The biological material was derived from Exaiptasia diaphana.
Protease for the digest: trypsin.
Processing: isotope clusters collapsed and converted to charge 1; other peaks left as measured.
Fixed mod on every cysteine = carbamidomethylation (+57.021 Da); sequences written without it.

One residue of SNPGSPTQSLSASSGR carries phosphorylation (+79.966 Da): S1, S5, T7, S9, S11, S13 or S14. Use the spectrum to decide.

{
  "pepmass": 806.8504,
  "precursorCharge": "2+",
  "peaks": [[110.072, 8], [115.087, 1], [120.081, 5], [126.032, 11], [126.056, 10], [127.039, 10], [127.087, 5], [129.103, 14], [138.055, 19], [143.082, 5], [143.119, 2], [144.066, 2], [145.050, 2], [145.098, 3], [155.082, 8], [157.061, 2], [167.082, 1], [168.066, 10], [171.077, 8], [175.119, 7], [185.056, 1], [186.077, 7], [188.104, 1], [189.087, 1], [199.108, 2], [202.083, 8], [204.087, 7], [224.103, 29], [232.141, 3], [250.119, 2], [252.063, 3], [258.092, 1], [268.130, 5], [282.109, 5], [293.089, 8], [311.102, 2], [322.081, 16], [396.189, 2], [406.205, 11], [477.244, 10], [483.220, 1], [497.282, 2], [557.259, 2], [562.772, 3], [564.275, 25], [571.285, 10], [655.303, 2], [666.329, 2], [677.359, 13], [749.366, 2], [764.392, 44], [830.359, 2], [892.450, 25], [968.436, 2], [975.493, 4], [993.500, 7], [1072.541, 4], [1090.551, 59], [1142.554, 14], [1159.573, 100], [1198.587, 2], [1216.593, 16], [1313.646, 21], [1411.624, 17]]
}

The ions y10 at 993.500 and y11 at 1090.551 fit S5 and not T7. b2 at 202.083 and y14 at 1411.624 can be explained by S5 but not by S1. On the basis of y8 at 764.392, y9 at 892.450 and y11 at 1090.551, the site that fits is S5, not S9. S5 carries the modification: SNPGS[Phospho]PTQSLSASSGR.

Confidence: 0.99
Matched peaks: y1 (175.119) | y2 (232.141) | y4 (406.205) | y5 (477.244) | y6 (564.275) | y7 (677.359) | y8 (764.392) | y9 (892.450) | y10 (993.500) | y11 (1090.551) | y14 (1411.624) | b2 (202.083) | y10-H2O (975.493) | y11-H2O (1072.541) | y12-H3PO4 (1159.573) | y13-H3PO4 (1216.593) | y14-H3PO4 (1313.646) | b2-NH3 (185.056) | b3-NH3 (282.109) | internal-PG-CO (127.087) | internal-PG (155.082) | internal-PT (199.108) | internal-PGS[Phospho] (322.081)